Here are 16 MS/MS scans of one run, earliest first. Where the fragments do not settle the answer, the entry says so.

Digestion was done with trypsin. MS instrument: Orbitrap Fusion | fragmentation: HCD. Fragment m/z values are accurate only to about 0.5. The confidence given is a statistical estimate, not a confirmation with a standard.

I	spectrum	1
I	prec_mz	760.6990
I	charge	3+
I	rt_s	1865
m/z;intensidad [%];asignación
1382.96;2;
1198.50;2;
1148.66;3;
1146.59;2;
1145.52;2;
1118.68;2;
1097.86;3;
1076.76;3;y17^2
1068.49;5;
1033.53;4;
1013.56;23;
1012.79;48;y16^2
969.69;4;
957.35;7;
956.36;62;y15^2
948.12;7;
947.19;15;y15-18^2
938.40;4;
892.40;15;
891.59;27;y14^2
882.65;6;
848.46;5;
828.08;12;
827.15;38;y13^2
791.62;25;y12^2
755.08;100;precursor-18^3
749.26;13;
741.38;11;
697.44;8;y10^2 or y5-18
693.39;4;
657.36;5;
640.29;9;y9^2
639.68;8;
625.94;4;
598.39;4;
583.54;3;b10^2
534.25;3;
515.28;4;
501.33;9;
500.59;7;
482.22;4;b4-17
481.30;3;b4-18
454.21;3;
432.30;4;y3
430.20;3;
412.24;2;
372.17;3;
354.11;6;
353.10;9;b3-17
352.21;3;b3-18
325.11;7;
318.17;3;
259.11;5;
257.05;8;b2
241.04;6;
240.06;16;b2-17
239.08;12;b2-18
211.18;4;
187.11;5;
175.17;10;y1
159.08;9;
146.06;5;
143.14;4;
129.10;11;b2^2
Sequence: QQIEEATSDYDREK[Acetyl]LQER
Confidence: 0.85
Mass error: +3.8 ppm | Share of listed intensity explained: 63% | Bond coverage: 10 of 17 | Measured neutral mass: 2279.075 Da

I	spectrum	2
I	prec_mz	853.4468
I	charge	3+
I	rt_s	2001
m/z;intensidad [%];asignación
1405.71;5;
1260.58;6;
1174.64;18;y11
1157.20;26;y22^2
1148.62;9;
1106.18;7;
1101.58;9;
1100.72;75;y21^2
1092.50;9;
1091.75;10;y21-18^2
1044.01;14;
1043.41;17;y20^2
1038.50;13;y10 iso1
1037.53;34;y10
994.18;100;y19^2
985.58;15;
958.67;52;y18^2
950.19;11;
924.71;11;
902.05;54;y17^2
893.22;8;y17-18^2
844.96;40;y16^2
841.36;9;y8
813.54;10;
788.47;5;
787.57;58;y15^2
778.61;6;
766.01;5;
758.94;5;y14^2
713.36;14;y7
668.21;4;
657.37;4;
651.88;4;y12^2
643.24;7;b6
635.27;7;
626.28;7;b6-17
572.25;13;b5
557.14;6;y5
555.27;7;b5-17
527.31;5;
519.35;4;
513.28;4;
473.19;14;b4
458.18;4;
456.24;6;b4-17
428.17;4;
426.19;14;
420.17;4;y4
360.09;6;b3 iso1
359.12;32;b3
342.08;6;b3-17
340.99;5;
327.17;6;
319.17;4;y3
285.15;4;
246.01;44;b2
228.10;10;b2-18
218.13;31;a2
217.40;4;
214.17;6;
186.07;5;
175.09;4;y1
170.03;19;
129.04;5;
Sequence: NMINVALNN[Deamidated]GTLQHPVKGVHTGSR
Confidence: 0.99
Mass error: +0.1 ppm | Share of listed intensity explained: 77% | Bond coverage: 18 of 23 | Measured neutral mass: 2557.319 Da

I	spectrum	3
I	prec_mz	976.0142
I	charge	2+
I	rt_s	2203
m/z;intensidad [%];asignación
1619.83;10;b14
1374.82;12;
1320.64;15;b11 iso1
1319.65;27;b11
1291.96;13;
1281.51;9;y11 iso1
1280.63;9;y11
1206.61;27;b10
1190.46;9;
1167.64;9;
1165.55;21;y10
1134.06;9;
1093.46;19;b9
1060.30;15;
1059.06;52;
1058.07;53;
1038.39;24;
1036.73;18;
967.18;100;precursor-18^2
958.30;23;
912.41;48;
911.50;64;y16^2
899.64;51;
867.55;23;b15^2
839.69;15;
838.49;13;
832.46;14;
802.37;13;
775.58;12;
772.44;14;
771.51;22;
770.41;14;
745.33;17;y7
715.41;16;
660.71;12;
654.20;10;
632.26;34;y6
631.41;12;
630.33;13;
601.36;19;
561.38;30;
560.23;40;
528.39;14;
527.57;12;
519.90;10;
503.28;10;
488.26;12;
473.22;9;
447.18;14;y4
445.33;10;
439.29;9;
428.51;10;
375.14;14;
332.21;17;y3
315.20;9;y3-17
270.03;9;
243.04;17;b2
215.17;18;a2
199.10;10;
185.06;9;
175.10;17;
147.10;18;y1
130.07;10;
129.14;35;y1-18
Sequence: EIVSELDK[Acetyl]HIIGQDNAK
Confidence: 0.85
Mass error: +4.1 ppm | Share of listed intensity explained: 39% | Bond coverage: 11 of 16 | Measured neutral mass: 1950.014 Da

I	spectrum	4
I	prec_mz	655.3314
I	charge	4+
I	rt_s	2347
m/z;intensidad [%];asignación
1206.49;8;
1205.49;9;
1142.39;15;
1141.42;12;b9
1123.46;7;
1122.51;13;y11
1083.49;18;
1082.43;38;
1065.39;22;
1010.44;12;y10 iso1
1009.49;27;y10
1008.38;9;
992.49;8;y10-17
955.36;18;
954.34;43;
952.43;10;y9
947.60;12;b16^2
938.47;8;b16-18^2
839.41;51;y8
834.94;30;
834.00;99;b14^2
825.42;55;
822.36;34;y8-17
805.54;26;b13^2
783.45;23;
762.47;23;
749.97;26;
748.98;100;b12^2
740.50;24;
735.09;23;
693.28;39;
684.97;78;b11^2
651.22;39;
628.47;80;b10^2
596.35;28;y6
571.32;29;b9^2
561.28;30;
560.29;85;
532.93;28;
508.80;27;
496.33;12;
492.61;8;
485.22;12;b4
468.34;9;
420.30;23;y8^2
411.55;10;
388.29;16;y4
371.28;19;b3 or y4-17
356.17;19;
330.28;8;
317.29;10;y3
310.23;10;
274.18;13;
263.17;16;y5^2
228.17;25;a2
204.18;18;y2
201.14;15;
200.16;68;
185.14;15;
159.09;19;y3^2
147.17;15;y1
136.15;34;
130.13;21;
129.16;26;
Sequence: VRN[Deamidated]NEFNHENLQLGINEAHALGK
Confidence: 0.50
Next best: VRNN[Deamidated]EFNHENLQLGINEAHALGK [0.30]; VRNNEFN[Deamidated]HENLQLGINEAHALGK [0.05]
The peaks do not settle the modification site.
Measured neutral mass: 2617.296 Da

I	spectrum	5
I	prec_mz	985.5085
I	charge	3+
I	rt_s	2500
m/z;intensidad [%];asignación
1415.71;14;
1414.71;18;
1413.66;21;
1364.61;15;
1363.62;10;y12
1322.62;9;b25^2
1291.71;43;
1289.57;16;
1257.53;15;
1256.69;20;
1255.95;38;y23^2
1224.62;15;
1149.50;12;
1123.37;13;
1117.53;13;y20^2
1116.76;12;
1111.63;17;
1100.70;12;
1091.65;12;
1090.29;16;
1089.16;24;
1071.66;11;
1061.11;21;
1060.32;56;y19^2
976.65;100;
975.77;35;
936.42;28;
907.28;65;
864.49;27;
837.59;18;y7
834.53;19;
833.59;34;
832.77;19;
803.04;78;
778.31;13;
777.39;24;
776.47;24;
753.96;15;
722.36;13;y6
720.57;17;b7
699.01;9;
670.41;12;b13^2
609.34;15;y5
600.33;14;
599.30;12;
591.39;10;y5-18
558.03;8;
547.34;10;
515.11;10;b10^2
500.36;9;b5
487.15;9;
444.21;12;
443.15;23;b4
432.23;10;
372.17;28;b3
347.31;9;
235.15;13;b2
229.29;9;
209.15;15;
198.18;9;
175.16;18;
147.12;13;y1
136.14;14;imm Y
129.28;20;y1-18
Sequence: YAHAGGYNPPIVVIHGNQVKDLPDSYK via the M+2 peak
Confidence: 0.60
Next best: YAHAGGYNPPIVVIHGN[Deamidated]QVKDLPDSYK via the M+1 peak [0.25]; YAHAGGYNPPIVVIHGNQ[Deamidated]VKDLPDSYK via the M+1 peak [0.10]
Either deamidation, or the instrument picked a heavier isotope.
Measured neutral mass: 2953.504 Da (M+2 peak)

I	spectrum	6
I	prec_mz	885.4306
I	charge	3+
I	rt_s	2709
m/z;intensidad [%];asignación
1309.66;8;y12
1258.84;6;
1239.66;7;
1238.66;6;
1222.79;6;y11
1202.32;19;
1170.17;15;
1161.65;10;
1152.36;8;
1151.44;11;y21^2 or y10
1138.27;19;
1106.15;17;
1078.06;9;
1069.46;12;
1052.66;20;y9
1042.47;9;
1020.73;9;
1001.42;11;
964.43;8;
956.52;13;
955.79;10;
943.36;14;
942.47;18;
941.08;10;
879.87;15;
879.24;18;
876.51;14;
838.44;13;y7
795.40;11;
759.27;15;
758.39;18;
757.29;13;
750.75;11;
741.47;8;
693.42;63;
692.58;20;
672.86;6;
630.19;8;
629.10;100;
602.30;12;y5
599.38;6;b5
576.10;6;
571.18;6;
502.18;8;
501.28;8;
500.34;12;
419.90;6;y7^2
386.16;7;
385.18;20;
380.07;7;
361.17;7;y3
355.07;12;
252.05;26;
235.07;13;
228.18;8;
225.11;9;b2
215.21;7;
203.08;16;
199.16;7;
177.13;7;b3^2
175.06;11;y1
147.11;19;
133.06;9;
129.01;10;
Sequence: HSQVFSTAEDN[Deamidated]QSAVTIHVLQGER
Confidence: 0.50
Next best: HSQVFSTAEDNQ[Deamidated]SAVTIHVLQGER [0.30]; HSQVFSTAEDNQSAVTIHVLQGER via the M+1 peak [0.15]
Measured neutral mass: 2653.270 Da

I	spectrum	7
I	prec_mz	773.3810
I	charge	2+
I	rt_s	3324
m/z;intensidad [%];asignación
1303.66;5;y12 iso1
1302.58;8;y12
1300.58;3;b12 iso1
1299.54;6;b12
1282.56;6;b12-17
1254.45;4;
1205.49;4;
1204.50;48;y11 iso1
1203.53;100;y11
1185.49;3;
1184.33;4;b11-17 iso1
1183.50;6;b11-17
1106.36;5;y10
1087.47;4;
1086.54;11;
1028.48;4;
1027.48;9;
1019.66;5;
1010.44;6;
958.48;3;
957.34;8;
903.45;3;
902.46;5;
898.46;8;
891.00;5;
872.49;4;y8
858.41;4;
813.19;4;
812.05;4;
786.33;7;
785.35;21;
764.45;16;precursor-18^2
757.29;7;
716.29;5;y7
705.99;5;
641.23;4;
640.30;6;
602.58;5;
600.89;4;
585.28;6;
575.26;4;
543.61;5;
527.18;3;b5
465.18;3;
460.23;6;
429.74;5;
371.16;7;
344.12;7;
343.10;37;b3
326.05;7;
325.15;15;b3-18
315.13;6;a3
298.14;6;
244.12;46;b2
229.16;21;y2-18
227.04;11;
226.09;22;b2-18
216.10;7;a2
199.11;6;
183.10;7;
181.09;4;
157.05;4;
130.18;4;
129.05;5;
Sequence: QDVPSFRPGDTVEV
Confidence: 0.99
Mass error: +0.2 ppm | Share of listed intensity explained: 60% | Bond coverage: 7 of 13 | Measured neutral mass: 1544.747 Da | Termini: one end was not made by the enzyme

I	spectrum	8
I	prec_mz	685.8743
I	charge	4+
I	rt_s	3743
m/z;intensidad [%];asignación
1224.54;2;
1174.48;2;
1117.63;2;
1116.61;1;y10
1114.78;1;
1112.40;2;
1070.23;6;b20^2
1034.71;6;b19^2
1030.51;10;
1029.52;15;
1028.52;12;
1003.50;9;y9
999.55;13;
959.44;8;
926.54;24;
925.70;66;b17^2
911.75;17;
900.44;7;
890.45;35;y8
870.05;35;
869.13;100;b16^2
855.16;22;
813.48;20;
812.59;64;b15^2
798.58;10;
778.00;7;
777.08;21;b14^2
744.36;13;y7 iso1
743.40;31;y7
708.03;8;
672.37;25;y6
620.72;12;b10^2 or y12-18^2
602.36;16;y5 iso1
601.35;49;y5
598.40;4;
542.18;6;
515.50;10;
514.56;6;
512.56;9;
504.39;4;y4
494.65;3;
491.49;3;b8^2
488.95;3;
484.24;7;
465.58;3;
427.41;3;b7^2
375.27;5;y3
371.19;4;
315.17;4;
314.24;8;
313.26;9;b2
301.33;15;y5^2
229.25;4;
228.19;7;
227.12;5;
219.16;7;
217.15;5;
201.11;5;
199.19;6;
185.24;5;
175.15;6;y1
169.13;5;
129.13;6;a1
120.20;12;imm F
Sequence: RRQALVEQMQPGSAALIFAAPEVTR via the M+1 peak
Confidence: 0.99
Share of listed intensity explained: 61% | Bond coverage: 13 of 24 | Measured neutral mass: 2739.468 Da (M+1 peak)

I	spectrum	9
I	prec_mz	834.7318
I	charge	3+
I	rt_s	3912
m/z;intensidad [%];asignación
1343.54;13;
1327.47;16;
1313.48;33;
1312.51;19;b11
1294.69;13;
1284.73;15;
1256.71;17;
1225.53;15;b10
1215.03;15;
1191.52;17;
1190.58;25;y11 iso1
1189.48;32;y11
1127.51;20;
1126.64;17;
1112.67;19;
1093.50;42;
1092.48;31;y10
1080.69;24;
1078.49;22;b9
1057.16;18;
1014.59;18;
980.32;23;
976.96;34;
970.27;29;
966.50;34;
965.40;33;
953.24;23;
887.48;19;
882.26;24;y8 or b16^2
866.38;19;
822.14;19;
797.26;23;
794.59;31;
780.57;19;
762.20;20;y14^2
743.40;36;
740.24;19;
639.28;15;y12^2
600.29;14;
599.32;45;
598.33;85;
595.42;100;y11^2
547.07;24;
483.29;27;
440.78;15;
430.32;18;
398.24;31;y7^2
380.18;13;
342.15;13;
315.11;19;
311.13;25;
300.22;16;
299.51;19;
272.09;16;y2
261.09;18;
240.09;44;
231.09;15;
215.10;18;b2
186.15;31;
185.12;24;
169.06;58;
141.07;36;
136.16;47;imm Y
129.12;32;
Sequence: VDYDRAQMVFSPPLSGSDTYPR via the M+1 peak
Confidence: 0.80
Measured neutral mass: 2501.174 Da (M+1 peak)

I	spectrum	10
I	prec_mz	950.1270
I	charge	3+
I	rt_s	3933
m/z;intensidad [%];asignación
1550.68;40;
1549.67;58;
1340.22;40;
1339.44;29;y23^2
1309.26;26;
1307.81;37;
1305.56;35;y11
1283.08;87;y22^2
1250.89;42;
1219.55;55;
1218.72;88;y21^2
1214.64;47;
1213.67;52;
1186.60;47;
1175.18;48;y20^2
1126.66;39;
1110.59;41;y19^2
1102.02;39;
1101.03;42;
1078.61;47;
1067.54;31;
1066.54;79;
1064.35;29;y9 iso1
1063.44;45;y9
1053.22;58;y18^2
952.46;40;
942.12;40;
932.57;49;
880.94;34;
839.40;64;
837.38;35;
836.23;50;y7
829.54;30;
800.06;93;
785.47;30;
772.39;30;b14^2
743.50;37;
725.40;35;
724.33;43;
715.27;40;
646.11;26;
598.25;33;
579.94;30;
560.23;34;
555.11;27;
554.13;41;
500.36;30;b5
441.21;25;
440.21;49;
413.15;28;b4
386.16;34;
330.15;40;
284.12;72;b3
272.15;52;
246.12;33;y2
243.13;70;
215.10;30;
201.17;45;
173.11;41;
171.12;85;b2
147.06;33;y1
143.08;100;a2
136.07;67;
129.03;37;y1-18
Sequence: AVIESEN[Deamidated]SAERDQLLENLQEGM[Oxidation]EVK
Confidence: 0.50
Next best: AVIESENSAERDQ[Deamidated]LLENLQEGM[Oxidation]EVK [0.15]
The peaks do not settle the modification site.
Measured neutral mass: 2847.359 Da

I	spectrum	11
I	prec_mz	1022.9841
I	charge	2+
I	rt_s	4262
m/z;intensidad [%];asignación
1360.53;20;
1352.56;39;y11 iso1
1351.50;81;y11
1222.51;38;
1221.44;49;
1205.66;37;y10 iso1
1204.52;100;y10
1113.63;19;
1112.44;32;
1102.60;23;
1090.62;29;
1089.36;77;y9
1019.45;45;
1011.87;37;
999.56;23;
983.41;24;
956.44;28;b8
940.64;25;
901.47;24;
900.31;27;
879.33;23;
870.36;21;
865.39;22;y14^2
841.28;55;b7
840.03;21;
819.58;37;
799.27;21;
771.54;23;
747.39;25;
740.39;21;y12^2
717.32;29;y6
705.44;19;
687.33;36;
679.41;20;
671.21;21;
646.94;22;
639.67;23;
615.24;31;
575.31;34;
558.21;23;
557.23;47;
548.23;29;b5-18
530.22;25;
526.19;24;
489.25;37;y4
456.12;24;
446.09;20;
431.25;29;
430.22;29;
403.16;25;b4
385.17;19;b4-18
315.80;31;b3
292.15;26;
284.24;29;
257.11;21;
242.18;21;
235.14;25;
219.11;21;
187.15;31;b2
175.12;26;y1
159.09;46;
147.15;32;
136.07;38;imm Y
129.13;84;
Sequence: SVESYKFN[Deamidated]GWELDINSR
Confidence: 0.98
Mass error: -0.1 ppm | Share of listed intensity explained: 36% | Bond coverage: 10 of 16 | Measured neutral mass: 2043.954 Da

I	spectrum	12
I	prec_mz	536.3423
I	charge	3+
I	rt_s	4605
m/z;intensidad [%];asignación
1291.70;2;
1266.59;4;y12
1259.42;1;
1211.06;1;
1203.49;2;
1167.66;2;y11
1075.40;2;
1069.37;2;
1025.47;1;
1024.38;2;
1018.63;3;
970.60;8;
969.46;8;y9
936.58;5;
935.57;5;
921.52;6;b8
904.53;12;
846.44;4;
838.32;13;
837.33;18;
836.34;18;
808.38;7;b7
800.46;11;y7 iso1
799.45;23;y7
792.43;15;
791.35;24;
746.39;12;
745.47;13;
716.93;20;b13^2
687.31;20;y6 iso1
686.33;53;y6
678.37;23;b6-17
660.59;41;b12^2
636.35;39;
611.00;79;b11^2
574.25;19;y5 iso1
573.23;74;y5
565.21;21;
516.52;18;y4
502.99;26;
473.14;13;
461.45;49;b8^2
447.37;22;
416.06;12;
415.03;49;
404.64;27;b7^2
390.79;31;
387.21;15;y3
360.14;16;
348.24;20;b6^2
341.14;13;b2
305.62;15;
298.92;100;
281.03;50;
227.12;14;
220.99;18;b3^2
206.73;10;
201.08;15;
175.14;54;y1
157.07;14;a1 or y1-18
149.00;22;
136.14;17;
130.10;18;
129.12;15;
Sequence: [Formyl]-RRVVVGLLLGEVIR
Confidence: 0.30
Measured neutral mass: 1606.005 Da

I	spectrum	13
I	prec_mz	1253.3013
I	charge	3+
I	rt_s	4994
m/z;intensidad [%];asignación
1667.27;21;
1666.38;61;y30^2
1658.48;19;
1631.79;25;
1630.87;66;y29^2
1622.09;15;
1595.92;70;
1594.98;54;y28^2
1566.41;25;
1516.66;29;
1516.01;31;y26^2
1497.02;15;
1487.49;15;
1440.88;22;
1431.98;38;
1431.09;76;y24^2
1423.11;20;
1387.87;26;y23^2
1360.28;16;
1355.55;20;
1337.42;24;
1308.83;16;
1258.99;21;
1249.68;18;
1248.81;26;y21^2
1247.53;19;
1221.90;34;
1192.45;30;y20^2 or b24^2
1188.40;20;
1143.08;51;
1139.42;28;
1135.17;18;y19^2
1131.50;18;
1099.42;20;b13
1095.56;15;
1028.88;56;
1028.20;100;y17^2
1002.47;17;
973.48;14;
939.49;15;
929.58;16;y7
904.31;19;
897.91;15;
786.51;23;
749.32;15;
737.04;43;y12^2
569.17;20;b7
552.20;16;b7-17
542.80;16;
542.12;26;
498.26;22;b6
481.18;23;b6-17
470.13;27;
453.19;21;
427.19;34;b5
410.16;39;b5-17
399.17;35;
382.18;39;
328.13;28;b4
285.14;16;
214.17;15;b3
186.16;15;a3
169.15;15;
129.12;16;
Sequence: GGVNVAAGTGISN[Deamidated]YINTIPVEEQPEYPGNLELERR
Confidence: 0.45
Next best: GGVNVAAGTGISNYIN[Deamidated]TIPVEEQPEYPGNLELERR [0.25]; GGVNVAAGTGISNYINTIPVEEQPEYPGN[Deamidated]LELERR [0.10]
The peaks do not settle the modification site.
Measured neutral mass: 3756.882 Da

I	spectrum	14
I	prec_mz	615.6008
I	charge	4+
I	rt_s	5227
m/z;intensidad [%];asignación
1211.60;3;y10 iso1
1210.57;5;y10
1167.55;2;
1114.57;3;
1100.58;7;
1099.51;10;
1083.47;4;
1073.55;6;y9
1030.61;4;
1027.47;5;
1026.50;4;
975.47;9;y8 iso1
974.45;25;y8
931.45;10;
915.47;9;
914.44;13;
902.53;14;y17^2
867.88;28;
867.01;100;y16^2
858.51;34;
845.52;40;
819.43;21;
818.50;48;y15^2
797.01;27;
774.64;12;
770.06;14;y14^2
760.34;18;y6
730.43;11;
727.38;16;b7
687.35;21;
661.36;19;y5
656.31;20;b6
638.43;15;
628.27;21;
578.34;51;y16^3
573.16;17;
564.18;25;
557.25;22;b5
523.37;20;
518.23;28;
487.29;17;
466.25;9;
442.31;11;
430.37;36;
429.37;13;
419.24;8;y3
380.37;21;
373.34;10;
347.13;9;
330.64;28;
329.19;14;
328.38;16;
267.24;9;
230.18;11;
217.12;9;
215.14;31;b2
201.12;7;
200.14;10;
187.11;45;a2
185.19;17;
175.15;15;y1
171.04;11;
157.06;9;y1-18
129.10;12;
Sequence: TLLTQVAPPGVTAHVVDVAK[Carbamyl]MIR
Confidence: 0.85
Mass error: +0.4 ppm | Share of listed intensity explained: 42% | Bond coverage: 13 of 22 | Measured neutral mass: 2458.374 Da

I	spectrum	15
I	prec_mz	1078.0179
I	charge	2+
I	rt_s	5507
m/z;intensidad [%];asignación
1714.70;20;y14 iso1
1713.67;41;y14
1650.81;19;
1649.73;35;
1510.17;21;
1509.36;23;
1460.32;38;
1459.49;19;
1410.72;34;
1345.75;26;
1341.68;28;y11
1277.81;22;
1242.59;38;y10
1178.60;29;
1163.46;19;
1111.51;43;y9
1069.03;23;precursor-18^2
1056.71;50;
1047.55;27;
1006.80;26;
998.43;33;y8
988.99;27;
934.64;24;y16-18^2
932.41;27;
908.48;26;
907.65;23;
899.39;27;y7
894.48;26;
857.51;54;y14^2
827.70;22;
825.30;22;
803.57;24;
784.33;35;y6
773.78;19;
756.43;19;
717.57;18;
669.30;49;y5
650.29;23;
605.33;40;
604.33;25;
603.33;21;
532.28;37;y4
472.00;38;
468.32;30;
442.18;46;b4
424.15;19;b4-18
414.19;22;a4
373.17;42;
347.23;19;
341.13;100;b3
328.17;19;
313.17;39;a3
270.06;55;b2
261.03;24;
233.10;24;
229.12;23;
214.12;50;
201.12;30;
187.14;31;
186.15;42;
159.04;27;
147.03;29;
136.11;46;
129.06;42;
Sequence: [Carbamyl]-PEATPFQVMIVDDHPLM[Oxidation]R
Confidence: 0.85
Mass error: -1.2 ppm | Share of listed intensity explained: 37% | Bond coverage: 11 of 17 | Measured neutral mass: 2154.021 Da

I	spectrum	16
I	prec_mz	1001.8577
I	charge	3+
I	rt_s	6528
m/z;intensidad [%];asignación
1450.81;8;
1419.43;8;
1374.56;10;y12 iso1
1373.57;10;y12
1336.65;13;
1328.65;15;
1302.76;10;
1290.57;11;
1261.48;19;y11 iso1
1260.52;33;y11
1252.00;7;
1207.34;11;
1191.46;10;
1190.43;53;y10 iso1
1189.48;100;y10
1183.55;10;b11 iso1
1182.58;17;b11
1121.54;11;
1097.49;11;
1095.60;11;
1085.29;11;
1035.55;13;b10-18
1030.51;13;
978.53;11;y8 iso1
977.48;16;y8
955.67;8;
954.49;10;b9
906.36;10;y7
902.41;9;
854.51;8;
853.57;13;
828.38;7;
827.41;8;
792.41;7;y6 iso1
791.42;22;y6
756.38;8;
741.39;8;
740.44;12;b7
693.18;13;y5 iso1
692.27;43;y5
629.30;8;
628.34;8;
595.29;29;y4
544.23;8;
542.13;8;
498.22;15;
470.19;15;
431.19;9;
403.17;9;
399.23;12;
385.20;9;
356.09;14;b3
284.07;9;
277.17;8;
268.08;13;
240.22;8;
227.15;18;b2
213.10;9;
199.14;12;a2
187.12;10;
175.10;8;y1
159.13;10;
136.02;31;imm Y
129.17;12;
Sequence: ILEPGMVLTVEP[Oxidation]GLYIAPDADVPEQYR via the M+2 peak
Confidence: 0.85
Share of listed intensity explained: 57% | Bond coverage: 14 of 26 | Measured neutral mass: 3002.551 Da (M+2 peak)